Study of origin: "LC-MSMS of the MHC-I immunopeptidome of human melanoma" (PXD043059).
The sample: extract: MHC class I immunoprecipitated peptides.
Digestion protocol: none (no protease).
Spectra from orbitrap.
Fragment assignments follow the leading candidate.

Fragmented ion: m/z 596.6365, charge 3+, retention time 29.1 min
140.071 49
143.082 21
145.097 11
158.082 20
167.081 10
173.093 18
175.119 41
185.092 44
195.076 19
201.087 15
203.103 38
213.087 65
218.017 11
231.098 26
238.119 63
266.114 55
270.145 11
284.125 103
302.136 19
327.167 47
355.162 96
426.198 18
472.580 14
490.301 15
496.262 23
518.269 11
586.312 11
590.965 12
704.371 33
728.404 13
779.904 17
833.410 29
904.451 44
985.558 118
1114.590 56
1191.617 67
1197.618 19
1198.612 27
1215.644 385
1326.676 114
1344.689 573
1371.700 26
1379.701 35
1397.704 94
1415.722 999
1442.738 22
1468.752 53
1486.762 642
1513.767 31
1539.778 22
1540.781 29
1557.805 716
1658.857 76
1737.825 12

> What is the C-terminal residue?
R, arginine.

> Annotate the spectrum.
175.119 y1; 490.301 y4; 728.404 y6; 985.558 y8; 1114.590 y9; 1215.644 y10; 1344.689 y11; 1415.722 y12; 1486.762 y13; 496.262 y13(3+); 1557.805 y14; 1658.857 y15; 231.098 b2; 302.136 b3; 1197.618 y10-18; 1198.612 y10-17; 1326.676 y11-18; 1397.704 y12-18; 1468.752 y13-18; 1539.778 y14-18; 1540.781 y14-17; 213.087 b2-18; 284.125 b3-18; 355.162 b4-18; 426.198 b5-18; 203.103 a2; 590.965 prec-17(3+); 143.082 int(AA); 145.097 int(TA-28); 173.093 int(TA); 201.087 int(AE)

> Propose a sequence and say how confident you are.
ETAAAETETRTHTLTR (confidence 99%)